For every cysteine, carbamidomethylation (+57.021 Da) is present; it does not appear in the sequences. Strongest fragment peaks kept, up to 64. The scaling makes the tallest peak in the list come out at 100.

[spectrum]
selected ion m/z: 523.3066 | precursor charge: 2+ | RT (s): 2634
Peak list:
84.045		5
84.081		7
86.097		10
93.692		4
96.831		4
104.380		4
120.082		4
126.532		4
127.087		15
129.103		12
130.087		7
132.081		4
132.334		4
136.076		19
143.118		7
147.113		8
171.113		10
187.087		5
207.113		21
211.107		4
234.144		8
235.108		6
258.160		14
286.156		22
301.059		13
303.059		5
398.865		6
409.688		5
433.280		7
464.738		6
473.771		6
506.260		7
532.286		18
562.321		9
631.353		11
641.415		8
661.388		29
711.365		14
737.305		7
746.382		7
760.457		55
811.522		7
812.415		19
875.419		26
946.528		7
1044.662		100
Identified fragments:
147.113,y1+ +K
433.280,y4+ +GTK
562.321,y5+ +E
661.388,y6+ +V
760.457,y7+ +V
946.528,y8+ +W
473.771,y8++
286.156,b2+ +VW
129.103,y1-H2O+
130.087,y1-NH3+
258.160,a2+
84.045,Imm-E-H2O
84.081,Imm-K-NH3
Hits: {"VWVVEGTKK": "99%"}
Formula: C49H80N12O13; Calculated mass: 1044.5968 Da; Error: +1.8 ppm; Matched intensity: 32%; Bonds covered: 6 of 8; Neutral mass: 1044.599 Da; Order taken from the database: G6-K8

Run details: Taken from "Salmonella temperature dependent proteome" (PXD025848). Sampled organism(s): Salmonella enterica subsp. enterica serovar Typhimurium str. 14028S. The sample: strain: 14028s (NCTC 12023); genotype: wild type; material: whole cell lysate; treatment: growth temperature 20 °C; medium: LB medium. Digestion of the proteins employed trypsin. Measured on Q Exactive.